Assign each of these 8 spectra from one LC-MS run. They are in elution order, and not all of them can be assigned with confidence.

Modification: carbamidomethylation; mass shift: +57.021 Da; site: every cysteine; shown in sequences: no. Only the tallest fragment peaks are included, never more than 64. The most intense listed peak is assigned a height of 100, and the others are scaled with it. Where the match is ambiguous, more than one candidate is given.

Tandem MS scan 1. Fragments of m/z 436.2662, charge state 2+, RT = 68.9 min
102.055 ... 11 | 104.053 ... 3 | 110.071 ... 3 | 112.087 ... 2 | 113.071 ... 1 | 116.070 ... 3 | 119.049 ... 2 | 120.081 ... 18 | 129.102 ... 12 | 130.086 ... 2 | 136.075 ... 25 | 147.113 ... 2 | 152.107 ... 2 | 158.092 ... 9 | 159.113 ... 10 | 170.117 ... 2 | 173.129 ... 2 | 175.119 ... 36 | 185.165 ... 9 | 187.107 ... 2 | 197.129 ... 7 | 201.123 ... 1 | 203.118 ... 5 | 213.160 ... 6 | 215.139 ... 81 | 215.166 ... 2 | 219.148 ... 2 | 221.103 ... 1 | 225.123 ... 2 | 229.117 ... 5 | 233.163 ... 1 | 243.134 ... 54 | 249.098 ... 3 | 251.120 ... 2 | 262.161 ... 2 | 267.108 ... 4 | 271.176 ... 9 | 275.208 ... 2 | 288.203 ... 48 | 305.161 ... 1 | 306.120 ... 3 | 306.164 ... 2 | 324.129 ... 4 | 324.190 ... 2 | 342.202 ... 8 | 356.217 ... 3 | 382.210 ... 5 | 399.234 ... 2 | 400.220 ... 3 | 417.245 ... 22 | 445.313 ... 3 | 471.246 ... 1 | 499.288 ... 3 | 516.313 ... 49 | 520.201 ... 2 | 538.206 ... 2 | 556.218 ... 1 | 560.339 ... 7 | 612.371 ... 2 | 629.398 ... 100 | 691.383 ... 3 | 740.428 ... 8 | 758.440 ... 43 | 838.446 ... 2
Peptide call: LEIVEIR
Estimated confidence: 95%
Mods: none
Intensity explained: 77%
Cleavages seen: 6 of 6
Stretches of unproven order: none
Ion assignments:
102.055 ... 11 imm E | 104.053 ... 3 ? | 110.071 ... 3 ? | 112.087 ... 2 imm R-NH3 | 113.071 ... 1 ? | 116.070 ... 3 ? | 119.049 ... 2 ? | 120.081 ... 18 ? | 129.102 ... 12 ? | 130.086 ... 2 ? | 136.075 ... 25 ? | 147.113 ... 2 ? | 152.107 ... 2 ? | 158.092 ... 9 y1-NH3 | 159.113 ... 10 ? | 170.117 ... 2 ? | 173.129 ... 2 ? | 175.119 ... 36 y1 | 185.165 ... 9 int(IV-CO) | 187.107 ... 2 ? | 197.129 ... 7 ? | 201.123 ... 1 int(VE-CO) | 203.118 ... 5 ? | 213.160 ... 6 int(IV) | 215.139 ... 81 a2 | 215.166 ... 2 ? | 219.148 ... 2 ? | 221.103 ... 1 ? | 225.123 ... 2 b2-H2O | 229.117 ... 5 int(VE) | 233.163 ... 1 ? | 243.134 ... 54 b2 | 249.098 ... 3 ? | 251.120 ... 2 ? | 262.161 ... 2 ? | 267.108 ... 4 ? | 271.176 ... 9 y2-NH3 | 275.208 ... 2 ? | 288.203 ... 48 y2 | 305.161 ... 1 ? | 306.120 ... 3 ? | 306.164 ... 2 ? | 324.129 ... 4 ? | 324.190 ... 2 int(EIV-H2O) | 342.202 ... 8 int(EIV) | 356.217 ... 3 b3 | 382.210 ... 5 ? | 399.234 ... 2 y3-H2O | 400.220 ... 3 y3-NH3 | 417.245 ... 22 y3 | 445.313 ... 3 ? | 471.246 ... 1 int(EIVE) | 499.288 ... 3 y4-NH3 | 516.313 ... 49 y4 | 520.201 ... 2 ? | 538.206 ... 2 ? | 556.218 ... 1 ? | 560.339 ... 7 ? | 612.371 ... 2 y5-NH3 | 629.398 ... 100 y5 | 691.383 ... 3 ? | 740.428 ... 8 y6-H2O | 758.440 ... 43 y6 | 838.446 ... 2 ?

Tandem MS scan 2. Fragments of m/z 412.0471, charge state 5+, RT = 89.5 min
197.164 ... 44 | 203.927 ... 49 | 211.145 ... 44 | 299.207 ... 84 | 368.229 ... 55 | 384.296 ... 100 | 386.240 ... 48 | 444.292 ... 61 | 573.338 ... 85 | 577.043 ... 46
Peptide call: none found

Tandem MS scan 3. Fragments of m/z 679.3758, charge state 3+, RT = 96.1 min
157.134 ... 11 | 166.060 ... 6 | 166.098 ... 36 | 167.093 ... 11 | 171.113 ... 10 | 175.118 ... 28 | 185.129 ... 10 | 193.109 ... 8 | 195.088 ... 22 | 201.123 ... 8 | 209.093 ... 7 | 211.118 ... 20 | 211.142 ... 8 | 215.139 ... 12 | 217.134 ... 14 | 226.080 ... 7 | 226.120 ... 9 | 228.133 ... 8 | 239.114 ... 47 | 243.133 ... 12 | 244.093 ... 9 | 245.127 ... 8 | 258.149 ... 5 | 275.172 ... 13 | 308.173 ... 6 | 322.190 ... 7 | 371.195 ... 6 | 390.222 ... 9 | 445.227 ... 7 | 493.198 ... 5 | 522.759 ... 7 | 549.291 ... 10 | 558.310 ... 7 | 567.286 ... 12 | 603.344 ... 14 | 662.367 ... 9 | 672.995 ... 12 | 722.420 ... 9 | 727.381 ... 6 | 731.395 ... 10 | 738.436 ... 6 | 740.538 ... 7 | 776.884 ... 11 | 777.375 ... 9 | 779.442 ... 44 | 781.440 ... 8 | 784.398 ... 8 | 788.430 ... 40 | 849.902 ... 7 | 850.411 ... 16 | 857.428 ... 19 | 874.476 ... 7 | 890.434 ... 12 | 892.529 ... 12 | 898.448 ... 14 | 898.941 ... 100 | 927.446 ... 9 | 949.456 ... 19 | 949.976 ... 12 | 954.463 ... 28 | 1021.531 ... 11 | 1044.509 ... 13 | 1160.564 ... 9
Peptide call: none found

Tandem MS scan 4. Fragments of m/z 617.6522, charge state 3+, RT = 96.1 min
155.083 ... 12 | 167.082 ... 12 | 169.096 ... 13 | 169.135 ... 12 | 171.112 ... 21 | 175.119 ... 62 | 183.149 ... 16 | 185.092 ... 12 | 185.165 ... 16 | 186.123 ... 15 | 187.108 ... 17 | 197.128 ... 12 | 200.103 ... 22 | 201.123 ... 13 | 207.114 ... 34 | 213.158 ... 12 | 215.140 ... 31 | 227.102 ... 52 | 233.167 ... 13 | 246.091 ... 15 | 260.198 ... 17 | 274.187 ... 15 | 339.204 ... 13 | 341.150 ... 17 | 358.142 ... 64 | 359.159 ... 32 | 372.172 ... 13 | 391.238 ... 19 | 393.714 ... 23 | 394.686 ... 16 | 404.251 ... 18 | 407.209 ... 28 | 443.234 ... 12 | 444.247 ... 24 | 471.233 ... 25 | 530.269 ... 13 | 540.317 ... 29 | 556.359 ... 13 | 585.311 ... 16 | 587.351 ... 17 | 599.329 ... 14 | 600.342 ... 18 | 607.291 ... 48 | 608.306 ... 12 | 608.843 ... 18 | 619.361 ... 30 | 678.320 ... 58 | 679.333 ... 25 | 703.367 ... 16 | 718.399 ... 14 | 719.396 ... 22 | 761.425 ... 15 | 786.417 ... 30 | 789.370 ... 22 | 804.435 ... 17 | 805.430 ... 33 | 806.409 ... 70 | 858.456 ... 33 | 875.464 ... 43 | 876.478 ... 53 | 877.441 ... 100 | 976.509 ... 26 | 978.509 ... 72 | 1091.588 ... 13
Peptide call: GGKPSIYTAVAQAAETMR
Estimated confidence: 90%
Mods: none
Intensity explained: 24%
Cleavages seen: 8 of 17
Stretches of unproven order: G1-I6, V10-Q12, A14-E15, T16-M17
Ion assignments:
155.083 ... 12 ? | 167.082 ... 12 ? | 169.096 ... 13 ? | 169.135 ... 12 ? | 171.112 ... 21 ? | 175.119 ... 62 y1 | 183.149 ... 16 ? | 185.092 ... 12 ? | 185.165 ... 16 ? | 186.123 ... 15 ? | 187.108 ... 17 ? | 197.128 ... 12 ? | 200.103 ... 22 ? | 201.123 ... 13 ? | 207.114 ... 34 ? | 213.158 ... 12 ? | 215.140 ... 31 ? | 227.102 ... 52 ? | 233.167 ... 13 ? | 246.091 ... 15 ? | 260.198 ... 17 ? | 274.187 ... 15 ? | 339.204 ... 13 ? | 341.150 ... 17 ? | 358.142 ... 64 ? | 359.159 ... 32 ? | 372.172 ... 13 ? | 391.238 ... 19 ? | 393.714 ... 23 b8-H2O^2 | 394.686 ... 16 y7-H2O^2 | 404.251 ... 18 ? | 407.209 ... 28 y3 | 443.234 ... 12 ? | 444.247 ... 24 ? | 471.233 ... 25 ? | 530.269 ... 13 ? | 540.317 ... 29 b6 | 556.359 ... 13 ? | 585.311 ... 16 ? | 587.351 ... 17 ? | 599.329 ... 14 ? | 600.342 ... 18 ? | 607.291 ... 48 y5 | 608.306 ... 12 ? | 608.843 ... 18 ? | 619.361 ... 30 ? | 678.320 ... 58 y6 | 679.333 ... 25 ? | 703.367 ... 16 b7 | 718.399 ... 14 ? | 719.396 ... 22 ? | 761.425 ... 15 ? | 786.417 ... 30 b8-H2O | 789.370 ... 22 y7-NH3 | 804.435 ... 17 b8 | 805.430 ... 33 ? | 806.409 ... 70 ? | 858.456 ... 33 ? | 875.464 ... 43 b9 | 876.478 ... 53 ? | 877.441 ... 100 ? | 976.509 ... 26 ? | 978.509 ... 72 ? | 1091.588 ... 13 ?

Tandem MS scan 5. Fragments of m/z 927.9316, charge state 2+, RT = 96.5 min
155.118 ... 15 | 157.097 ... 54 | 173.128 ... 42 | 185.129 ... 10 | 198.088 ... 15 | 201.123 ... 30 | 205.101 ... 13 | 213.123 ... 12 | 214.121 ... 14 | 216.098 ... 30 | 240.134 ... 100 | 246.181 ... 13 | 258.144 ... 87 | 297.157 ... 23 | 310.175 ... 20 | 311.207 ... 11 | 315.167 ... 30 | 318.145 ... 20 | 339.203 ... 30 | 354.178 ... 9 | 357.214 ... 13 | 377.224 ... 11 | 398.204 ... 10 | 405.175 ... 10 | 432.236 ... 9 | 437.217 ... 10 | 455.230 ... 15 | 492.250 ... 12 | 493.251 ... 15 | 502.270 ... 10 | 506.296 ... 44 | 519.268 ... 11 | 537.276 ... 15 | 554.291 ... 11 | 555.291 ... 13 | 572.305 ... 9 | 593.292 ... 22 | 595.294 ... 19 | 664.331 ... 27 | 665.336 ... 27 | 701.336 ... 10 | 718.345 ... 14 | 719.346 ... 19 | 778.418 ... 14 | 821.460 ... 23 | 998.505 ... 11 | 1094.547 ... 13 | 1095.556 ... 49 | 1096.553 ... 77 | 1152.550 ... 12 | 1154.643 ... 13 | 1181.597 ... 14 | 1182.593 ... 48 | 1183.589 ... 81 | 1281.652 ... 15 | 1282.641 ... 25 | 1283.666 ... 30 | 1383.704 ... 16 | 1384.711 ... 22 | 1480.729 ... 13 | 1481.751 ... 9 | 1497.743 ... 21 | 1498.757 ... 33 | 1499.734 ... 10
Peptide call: TMQDNLTDDPFAPVYK
Estimated confidence: 55%
Ion assignments:
155.118 ... 15 ? | 157.097 ... 54 ? | 173.128 ... 42 ? | 185.129 ... 10 ? | 198.088 ... 15 ? | 201.123 ... 30 ? | 205.101 ... 13 a2 | 213.123 ... 12 ? | 214.121 ... 14 ? | 216.098 ... 30 ? | 240.134 ... 100 ? | 246.181 ... 13 ? | 258.144 ... 87 ? | 297.157 ... 23 ? | 310.175 ... 20 y2 | 311.207 ... 11 ? | 315.167 ... 30 ? | 318.145 ... 20 ? | 339.203 ... 30 ? | 354.178 ... 9 ? | 357.214 ... 13 ? | 377.224 ... 11 ? | 398.204 ... 10 ? | 405.175 ... 10 ? | 432.236 ... 9 ? | 437.217 ... 10 ? | 455.230 ... 15 ? | 492.250 ... 12 ? | 493.251 ... 15 ? | 502.270 ... 10 ? | 506.296 ... 44 y4 | 519.268 ... 11 ? | 537.276 ... 15 ? | 554.291 ... 11 ? | 555.291 ... 13 ? | 572.305 ... 9 ? | 593.292 ... 22 ? | 595.294 ... 19 ? | 664.331 ... 27 ? | 665.336 ... 27 ? | 701.336 ... 10 ? | 718.345 ... 14 ? | 719.346 ... 19 ? | 778.418 ... 14 ? | 821.460 ... 23 y7 | 998.505 ... 11 ? | 1094.547 ... 13 ? | 1095.556 ... 49 ? | 1096.553 ... 77 ? | 1152.550 ... 12 y10 | 1154.643 ... 13 ? | 1181.597 ... 14 ? | 1182.593 ... 48 ? | 1183.589 ... 81 ? | 1281.652 ... 15 ? | 1282.641 ... 25 ? | 1283.666 ... 30 ? | 1383.704 ... 16 ? | 1384.711 ... 22 ? | 1480.729 ... 13 ? | 1481.751 ... 9 ? | 1497.743 ... 21 ? | 1498.757 ... 33 ? | 1499.734 ... 10 ?
Another precursor seems to contribute: GVTVNTVSPGYIATDMVK, charge 2, m/z 926.48; its peaks: b2 157.097, y2 246.181, b3 258.144, b4 357.214, y3 377.224, y4 492.250, b6 572.305, y5 593.292, y6 664.331

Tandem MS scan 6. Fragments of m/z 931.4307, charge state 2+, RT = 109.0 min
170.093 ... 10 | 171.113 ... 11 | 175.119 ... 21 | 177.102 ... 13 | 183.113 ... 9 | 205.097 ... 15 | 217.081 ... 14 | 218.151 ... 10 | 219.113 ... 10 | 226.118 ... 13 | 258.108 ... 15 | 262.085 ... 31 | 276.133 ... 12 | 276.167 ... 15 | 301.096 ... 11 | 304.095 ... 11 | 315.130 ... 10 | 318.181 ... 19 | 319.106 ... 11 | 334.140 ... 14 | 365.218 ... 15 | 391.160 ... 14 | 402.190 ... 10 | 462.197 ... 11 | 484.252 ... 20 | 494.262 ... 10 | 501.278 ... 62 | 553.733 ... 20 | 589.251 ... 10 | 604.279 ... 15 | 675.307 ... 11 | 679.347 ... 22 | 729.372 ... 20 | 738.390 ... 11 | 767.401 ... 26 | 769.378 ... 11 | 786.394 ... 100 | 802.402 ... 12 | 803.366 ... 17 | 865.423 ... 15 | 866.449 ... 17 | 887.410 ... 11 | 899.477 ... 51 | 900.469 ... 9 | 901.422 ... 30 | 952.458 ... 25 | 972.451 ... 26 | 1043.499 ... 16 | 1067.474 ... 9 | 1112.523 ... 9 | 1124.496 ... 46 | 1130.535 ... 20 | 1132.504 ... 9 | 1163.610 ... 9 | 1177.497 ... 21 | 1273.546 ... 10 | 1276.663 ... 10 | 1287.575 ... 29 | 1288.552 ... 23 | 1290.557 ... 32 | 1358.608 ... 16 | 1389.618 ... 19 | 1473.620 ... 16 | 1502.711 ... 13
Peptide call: unknown
A peptide near this m/z would explain some peaks: NM[+15.9949]ITGAAQMDGAILVCSAADGPMPQTR, charge 3, m/z 931.43; its peaks: y1 175.119, b2 262.085, y2 276.167, y4 501.278, b6 604.279, y6 729.372, y7 786.394, b8 803.366, y8 901.422, y9 972.451, y10 1043.499, b12 1177.497, y12 1290.557, y13 1389.618, y14 1502.711

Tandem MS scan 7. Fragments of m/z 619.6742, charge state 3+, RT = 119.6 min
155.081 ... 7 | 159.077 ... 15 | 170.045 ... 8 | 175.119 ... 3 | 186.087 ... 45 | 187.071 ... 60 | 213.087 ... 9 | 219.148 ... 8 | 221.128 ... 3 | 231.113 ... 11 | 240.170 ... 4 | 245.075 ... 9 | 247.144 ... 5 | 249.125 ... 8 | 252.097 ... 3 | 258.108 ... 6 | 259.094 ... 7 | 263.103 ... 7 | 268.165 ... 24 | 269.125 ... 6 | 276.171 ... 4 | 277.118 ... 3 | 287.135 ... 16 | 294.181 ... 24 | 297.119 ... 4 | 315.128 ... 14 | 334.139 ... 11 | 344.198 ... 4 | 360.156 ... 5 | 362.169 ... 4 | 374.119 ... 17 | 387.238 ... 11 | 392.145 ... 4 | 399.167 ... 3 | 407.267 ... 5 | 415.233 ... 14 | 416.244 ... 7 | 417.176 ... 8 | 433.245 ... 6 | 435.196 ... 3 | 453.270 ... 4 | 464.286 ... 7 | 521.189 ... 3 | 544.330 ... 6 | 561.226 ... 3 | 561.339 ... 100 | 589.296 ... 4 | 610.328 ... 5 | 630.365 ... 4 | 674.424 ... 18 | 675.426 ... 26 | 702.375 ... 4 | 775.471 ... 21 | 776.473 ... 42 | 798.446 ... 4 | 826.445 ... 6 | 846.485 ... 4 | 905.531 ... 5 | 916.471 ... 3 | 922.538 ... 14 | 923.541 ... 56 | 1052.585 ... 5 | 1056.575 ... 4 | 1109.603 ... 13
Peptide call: RLSLQETLDVLDVAER
Estimated confidence: 35%
Ion assignments:
155.081 ... 7 ? | 159.077 ... 15 ? | 170.045 ... 8 ? | 175.119 ... 3 y1 | 186.087 ... 45 ? | 187.071 ... 60 ? | 213.087 ... 9 ? | 219.148 ... 8 ? | 221.128 ... 3 ? | 231.113 ... 11 ? | 240.170 ... 4 ? | 245.075 ... 9 ? | 247.144 ... 5 ? | 249.125 ... 8 ? | 252.097 ... 3 ? | 258.108 ... 6 ? | 259.094 ... 7 ? | 263.103 ... 7 ? | 268.165 ... 24 ? | 269.125 ... 6 ? | 276.171 ... 4 ? | 277.118 ... 3 ? | 287.135 ... 16 y2-NH3 | 294.181 ... 24 ? | 297.119 ... 4 ? | 315.128 ... 14 ? | 334.139 ... 11 ? | 344.198 ... 4 ? | 360.156 ... 5 ? | 362.169 ... 4 ? | 374.119 ... 17 ? | 387.238 ... 11 ? | 392.145 ... 4 ? | 399.167 ... 3 ? | 407.267 ... 5 ? | 415.233 ... 14 ? | 416.244 ... 7 ? | 417.176 ... 8 ? | 433.245 ... 6 ? | 435.196 ... 3 ? | 453.270 ... 4 ? | 464.286 ... 7 ? | 521.189 ... 3 ? | 544.330 ... 6 ? | 561.226 ... 3 ? | 561.339 ... 100 ? | 589.296 ... 4 y5 | 610.328 ... 5 ? | 630.365 ... 4 ? | 674.424 ... 18 ? | 675.426 ... 26 ? | 702.375 ... 4 y6 | 775.471 ... 21 ? | 776.473 ... 42 ? | 798.446 ... 4 ? | 826.445 ... 6 ? | 846.485 ... 4 ? | 905.531 ... 5 ? | 916.471 ... 3 y8 | 922.538 ... 14 ? | 923.541 ... 56 b8-H2O | 1052.585 ... 5 ? | 1056.575 ... 4 b9 | 1109.603 ... 13 ?
Another precursor seems to contribute: GAGEFTLPGLFK, charge 2, m/z 618.83; its peaks: b3 186.087, y2 294.181, b4 315.128, y3 407.267, y4 464.286, y5 561.339, y6 674.424, y7 775.471, y8 922.538

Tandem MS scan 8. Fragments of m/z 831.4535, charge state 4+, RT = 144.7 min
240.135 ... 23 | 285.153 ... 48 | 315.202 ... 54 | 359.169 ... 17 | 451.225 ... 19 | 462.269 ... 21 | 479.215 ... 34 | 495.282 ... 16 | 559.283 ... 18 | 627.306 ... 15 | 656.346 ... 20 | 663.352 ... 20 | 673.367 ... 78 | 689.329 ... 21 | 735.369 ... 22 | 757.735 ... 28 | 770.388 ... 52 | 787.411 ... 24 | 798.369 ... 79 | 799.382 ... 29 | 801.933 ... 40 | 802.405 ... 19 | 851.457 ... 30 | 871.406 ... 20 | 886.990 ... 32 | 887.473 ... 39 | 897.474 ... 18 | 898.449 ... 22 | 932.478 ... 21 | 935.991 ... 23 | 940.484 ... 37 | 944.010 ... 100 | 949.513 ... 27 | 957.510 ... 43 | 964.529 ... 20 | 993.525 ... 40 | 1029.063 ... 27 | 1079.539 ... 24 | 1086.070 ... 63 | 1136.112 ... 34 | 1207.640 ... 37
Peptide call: no confident match

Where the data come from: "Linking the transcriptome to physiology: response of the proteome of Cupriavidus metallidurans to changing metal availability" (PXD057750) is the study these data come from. The biological source of the sample is Cupriavidus metallidurans CH34. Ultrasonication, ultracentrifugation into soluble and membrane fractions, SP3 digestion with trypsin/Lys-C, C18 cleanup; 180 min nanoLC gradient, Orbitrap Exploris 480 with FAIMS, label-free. Sample conditions: medium: Tris-buffered mineral salt medium with sodium gluconate. Peptides were generated by digestion with trypsin. MS instrument: Orbitrap Exploris 480 | fragmentation: HCD.